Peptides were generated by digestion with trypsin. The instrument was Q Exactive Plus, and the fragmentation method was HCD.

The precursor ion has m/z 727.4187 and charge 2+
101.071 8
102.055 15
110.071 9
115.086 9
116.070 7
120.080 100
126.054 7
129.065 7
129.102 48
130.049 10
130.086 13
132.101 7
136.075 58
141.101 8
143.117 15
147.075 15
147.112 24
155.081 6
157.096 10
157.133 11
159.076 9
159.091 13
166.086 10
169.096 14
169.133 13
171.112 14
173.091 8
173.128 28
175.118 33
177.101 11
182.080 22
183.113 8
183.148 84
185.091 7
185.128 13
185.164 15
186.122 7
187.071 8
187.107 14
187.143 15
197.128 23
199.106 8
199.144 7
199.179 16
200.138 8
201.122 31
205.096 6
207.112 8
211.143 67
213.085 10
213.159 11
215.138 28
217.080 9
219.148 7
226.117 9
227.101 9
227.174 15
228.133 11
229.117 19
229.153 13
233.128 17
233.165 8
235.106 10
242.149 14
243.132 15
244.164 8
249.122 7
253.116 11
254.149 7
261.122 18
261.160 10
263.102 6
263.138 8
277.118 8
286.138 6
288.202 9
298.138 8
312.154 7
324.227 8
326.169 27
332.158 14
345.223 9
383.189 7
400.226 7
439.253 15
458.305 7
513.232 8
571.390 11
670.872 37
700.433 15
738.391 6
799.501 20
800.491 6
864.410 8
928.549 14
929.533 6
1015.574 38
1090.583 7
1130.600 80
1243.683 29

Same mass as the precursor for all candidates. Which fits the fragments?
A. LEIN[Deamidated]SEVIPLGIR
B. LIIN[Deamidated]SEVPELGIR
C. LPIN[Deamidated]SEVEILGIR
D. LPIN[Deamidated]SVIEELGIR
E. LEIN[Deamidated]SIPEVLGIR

C fits best. In terms of matched b and y ions, the counts are 6 for A, 6 for B, 15 for C, 12 for D and 6 for E.

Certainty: very high
Peak assignments: y1 at 175.118; y2 at 288.202; y3 at 345.223; y4 at 458.305; y5 at 571.390; y6 at 700.433; y7 at 799.501; y8 at 928.549; y9 at 1015.574; y10 at 1130.600; y11 at 1243.683; y12++ at 670.872; b2 at 211.143; b3 at 324.227; b4 at 439.253; a2 at 183.148; internal-PIN[Deamidated] at 326.169; imm E at 102.055